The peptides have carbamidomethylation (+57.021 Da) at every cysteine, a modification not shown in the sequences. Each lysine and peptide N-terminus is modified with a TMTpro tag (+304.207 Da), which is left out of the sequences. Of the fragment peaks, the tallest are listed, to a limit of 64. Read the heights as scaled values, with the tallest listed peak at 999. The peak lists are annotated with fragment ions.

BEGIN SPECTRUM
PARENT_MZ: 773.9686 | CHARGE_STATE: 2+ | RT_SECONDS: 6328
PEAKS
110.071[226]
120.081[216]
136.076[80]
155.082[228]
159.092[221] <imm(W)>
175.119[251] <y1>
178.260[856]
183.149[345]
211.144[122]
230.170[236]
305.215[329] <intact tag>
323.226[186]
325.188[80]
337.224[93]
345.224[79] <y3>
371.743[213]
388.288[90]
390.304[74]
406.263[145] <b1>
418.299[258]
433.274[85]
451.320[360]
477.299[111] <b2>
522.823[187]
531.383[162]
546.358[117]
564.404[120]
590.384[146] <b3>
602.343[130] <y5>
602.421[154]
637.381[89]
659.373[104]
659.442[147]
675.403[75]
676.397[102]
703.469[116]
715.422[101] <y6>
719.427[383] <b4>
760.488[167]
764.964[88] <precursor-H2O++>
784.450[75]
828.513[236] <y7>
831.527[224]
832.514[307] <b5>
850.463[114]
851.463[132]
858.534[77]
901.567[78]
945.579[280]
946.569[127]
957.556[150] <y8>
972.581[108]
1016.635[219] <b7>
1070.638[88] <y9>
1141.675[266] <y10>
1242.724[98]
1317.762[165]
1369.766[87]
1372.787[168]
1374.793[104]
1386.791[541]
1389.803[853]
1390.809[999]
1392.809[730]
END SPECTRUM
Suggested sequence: TAIEILAWGLR - 0.99
Formula: C66[13C]7H120N16[15N]2O18; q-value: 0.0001; Observed mass: 1545.923 Da

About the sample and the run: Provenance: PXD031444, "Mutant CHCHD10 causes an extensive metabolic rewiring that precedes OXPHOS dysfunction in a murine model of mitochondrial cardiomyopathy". The sample material stems from Mus musculus. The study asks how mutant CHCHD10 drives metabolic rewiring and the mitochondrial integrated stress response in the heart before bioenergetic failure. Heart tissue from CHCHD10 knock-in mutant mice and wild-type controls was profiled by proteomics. Recorded for this sample: material: heart. Protein cleavage by trypsin. MS2 spectra: HCD, acquired on Orbitrap Fusion Lumos.